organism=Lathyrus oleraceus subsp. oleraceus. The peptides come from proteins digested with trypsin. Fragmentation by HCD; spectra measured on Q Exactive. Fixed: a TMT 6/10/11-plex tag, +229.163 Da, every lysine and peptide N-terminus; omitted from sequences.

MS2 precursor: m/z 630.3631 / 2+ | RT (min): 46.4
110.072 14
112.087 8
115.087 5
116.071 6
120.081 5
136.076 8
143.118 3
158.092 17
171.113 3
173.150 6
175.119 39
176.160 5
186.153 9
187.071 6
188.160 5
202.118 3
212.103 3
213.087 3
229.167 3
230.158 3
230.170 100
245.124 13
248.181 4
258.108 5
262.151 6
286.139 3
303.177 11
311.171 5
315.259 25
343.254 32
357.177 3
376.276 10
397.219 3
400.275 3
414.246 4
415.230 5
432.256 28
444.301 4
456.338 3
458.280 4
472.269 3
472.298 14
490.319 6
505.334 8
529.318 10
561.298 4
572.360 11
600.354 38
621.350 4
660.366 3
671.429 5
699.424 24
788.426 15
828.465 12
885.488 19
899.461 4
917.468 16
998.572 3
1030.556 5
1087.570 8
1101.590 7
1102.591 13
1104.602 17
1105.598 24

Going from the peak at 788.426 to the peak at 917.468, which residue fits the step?
Observed difference: 129.042. Matching residue: glutamate (E). Residue mass: 129.043.

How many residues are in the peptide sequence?
Peptide length = 10 residues.

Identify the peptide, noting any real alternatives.
IEGAVEGLSR
Chance of being right: 99%

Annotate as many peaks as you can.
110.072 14 n/a
112.087 8 imm R-NH3
115.087 5 n/a
116.071 6 n/a
120.081 5 n/a
136.076 8 n/a
143.118 3 internal-AV-CO
158.092 17 y1-NH3
171.113 3 internal-AV
173.150 6 n/a
175.119 39 y1
176.160 5 n/a
186.153 9 n/a
187.071 6 internal-EG
188.160 5 n/a
202.118 3 n/a
212.103 3 n/a
213.087 3 n/a
229.167 3 n/a
230.158 3 n/a
230.170 100 intact tag
245.124 13 y2-NH3
248.181 4 n/a
258.108 5 internal-EGA
262.151 6 y2
286.139 3 internal-VEG
303.177 11 n/a
311.171 5 n/a
315.259 25 a1
343.254 32 b1
357.177 3 internal-EGAV
376.276 10 n/a
397.219 3 n/a
400.275 3 n/a
414.246 4 y4-H2O
415.230 5 y4-NH3
432.256 28 y4
444.301 4 a2
456.338 3 n/a
458.280 4 n/a
472.269 3 n/a
472.298 14 b2
490.319 6 n/a
505.334 8 n/a
529.318 10 b3
561.298 4 y5
572.360 11 a4
600.354 38 b4
621.350 4 precursor-H2O²⁺
660.366 3 y6
671.429 5 a5
699.424 24 b5
788.426 15 y8
828.465 12 b6
885.488 19 b7
899.461 4 y9-H2O
917.468 16 y9
998.572 3 b8
1030.556 5 n/a
1087.570 8 n/a
1101.590 7 n/a
1102.591 13 n/a
1104.602 17 n/a
1105.598 24 n/a

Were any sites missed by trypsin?
It has none.

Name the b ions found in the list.
b1, b2, b3, b4, b5, b6, b7 and b8.

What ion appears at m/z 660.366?
m/z 660.366 is assigned as y6, that is, the last 6 residues (VEGLSR), charge 1+.

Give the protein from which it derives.
Nudix hydrolase 3 (KIW84_040839, A0A9D4X8K8, Pisum sativum), residues 723 to 732.